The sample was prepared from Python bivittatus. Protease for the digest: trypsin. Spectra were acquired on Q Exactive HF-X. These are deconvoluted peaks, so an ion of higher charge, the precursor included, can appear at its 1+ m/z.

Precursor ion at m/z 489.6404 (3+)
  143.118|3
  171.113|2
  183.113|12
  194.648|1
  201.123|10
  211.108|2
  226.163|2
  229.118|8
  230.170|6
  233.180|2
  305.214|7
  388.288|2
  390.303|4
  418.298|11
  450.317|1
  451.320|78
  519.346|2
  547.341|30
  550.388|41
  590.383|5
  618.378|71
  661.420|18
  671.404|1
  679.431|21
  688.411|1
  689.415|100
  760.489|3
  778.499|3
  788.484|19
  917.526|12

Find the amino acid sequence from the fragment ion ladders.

At charge 3+, a precursor m/z of 489.6404 gives a neutral mass of 1465.899 Da.

y series read C-terminus first; origin at water plus a proton (19.018):
y1 451.320: +432.302 = K(+304.21)
y2 550.388: +99.068 = V
y3 679.431: +129.043 = E
y4 778.499: +99.068 = V
Difference between MH+ and the last y ion: 688.41 = a gap, not read here

Start at 1.007 (a proton) and follow the b series from the N-terminus:
b1 418.298: +417.291 = L/I with the terminal +304.21
b2 547.341: +129.043 = E
b3 618.378: +71.037 = A
b4 689.415: +71.037 = A
b5 788.484: +99.069 = V
b6 917.526: +129.042 = E
MH+ - H2O - last b ion: 531.37 = possibly K(+304.21) + V

We match the spectrum to (+304.21)-LEAAVEVK(+304.21), calculated mass 1465.900 Da. The steps do not tell L from I, so the letters chosen there are not shown by the ladders.

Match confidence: very strong, 99%
Peaks accounted for: 689.415 is b4; 451.320 is y1; 618.378 is b3; 550.388 is y2; 547.341 is b2; 679.431 is y3; 788.484 is b5; 661.420 is y3-H2O; 917.526 is b6; 418.298 is b1; 201.123 is internal VE-CO; 229.118 is internal VE; 305.214 is whole tag; 590.383 is a3; 390.303 is a1; 143.118 is internal AV-CO; 778.499 is y4; 760.489 is y4-H2O; 226.163 is y1++; 211.108 is internal VE-H2O; 519.346 is a2; 171.113 is internal AV; 671.404 is b4-H2O